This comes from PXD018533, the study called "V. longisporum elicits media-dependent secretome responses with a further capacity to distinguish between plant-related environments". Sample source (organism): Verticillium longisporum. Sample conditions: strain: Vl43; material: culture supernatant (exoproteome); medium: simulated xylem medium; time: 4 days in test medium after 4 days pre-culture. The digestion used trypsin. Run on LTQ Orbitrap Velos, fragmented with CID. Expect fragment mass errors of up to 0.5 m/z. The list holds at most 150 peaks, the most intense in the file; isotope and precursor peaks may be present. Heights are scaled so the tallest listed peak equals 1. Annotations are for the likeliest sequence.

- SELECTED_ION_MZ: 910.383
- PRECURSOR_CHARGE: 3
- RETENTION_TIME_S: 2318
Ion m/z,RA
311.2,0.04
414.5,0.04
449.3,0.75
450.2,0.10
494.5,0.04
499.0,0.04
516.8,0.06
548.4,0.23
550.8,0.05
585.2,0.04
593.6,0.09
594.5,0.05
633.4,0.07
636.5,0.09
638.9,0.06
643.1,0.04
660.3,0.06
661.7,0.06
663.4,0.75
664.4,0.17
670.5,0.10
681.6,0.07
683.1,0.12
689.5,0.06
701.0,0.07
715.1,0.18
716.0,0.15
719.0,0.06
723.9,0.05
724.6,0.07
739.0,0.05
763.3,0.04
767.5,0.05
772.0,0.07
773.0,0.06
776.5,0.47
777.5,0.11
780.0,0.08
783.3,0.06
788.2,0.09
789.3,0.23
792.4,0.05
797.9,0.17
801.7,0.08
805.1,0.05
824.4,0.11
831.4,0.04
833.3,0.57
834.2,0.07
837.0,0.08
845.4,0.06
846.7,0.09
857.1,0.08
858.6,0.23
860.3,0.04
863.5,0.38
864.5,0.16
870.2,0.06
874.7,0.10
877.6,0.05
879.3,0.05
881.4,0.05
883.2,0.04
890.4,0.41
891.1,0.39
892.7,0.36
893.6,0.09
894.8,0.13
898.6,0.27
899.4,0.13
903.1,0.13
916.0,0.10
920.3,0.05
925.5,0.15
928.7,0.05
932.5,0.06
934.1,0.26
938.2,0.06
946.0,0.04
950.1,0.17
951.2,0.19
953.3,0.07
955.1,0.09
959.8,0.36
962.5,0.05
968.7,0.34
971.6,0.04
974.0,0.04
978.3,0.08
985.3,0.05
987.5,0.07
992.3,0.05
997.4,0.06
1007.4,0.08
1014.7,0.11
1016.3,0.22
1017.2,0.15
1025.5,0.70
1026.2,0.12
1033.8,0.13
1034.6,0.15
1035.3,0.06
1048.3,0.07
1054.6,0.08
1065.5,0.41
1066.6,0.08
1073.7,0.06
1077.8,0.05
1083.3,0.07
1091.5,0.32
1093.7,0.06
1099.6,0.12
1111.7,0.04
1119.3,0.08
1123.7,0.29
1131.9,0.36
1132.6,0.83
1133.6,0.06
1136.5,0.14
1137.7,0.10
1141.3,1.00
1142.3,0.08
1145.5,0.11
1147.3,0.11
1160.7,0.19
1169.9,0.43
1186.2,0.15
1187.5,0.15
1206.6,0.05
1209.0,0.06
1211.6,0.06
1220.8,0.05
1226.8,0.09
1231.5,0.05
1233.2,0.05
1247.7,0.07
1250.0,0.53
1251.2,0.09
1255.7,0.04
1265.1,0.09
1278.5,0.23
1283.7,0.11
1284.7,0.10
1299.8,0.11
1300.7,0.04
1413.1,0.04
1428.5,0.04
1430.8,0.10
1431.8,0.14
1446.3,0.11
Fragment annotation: 449.3 is y4, 548.4 is y5 +V, 663.4 is y6 +D, 776.5 is y7 +I, 863.5 is y8 +S, 1065.5 is y10 +DS, 1136.5 is y11 +A, 1283.7 is y12 +F, 1430.8 is y13 +M[Oxidation], 858.6 is y16²⁺ +GDI, 1014.7 is b10, 1299.8 is b13 +GDI, 890.4 is b17²⁺, 934.1 is b18²⁺ +S, 1091.5 is b21²⁺ +SID, 1141.3 is b22²⁺ +V, 1169.9 is b23²⁺ +G, 1278.5 is b25²⁺ +C[Carbamidomethyl]G, 932.5 is y9-H2O, 1147.3 is y22-H2O²⁺, 715.1 is b14-H2O²⁺, 968.7 is b19-H2O²⁺, 1160.7 is b23-H2O²⁺, 450.2 is y4 M+1, 664.4 is y6 M+1, 777.5 is y7 M+1, 864.5 is y8 M+1, 1066.6 is y10 M+1, 1137.7 is y11 M+1, 1284.7 is y12 M+1, 1300.7 is b13 M+1
Peptide call: SNC[Carbamidomethyl]GTNHGSVGDIM[Oxidation]FADSSIDVGC[Carbamidomethyl]GR
Certainty: confident
Monoisotopic mass: 2728.1276 Da | Matched intensity: 38% | Bonds covered: 13 of 25 | Stretches of unproven order: S1-V10, G11-I13, C24-G25